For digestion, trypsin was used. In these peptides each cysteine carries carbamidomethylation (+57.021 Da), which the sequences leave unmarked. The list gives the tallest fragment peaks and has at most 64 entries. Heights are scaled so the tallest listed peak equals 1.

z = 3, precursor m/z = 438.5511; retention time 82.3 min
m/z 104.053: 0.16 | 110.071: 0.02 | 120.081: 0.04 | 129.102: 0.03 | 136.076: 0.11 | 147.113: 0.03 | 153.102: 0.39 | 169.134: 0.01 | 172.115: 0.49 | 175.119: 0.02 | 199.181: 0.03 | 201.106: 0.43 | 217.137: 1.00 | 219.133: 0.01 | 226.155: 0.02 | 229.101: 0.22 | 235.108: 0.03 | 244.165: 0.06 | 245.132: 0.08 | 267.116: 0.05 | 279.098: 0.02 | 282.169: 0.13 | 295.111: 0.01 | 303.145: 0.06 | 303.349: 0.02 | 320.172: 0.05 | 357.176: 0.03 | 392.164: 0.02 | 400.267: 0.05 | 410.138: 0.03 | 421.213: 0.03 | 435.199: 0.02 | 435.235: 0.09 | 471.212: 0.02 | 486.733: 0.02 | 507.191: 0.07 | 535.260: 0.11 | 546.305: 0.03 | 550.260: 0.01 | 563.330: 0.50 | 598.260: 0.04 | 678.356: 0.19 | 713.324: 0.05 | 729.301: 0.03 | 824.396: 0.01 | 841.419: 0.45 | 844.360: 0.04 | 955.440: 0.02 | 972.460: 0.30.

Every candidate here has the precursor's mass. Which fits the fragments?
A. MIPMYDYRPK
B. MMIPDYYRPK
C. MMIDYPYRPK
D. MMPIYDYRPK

A. Per candidate, the matched b and y ions number 12 for A, 7 for B, 5 for C and 8 for D.

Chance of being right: 99%
Peak annotations: imm. M (104.053); y1-H2O (129.102); imm. Y (136.076); y1 (147.113); int PM-CO (201.106); a2 (217.137); y2-H2O (226.155); int PM (229.101); y2 (244.165); b2 (245.132); int MY-CO (267.116); int YD (279.098); y4++ (282.169); int MY (295.111); int YR (320.172); y8+++ (357.176); int PMY (392.164); y3 (400.267); int MYD (410.138); y6++ (421.213); int DYR (435.199); y7++ (486.733); int PMYD (507.191); y8++ (535.260); y4-NH3 (546.305); y4 (563.330); int YDYR (598.260); y5 (678.356); y6-NH3 (824.396); y6 (841.419); y7-NH3 (955.440); y7 (972.460)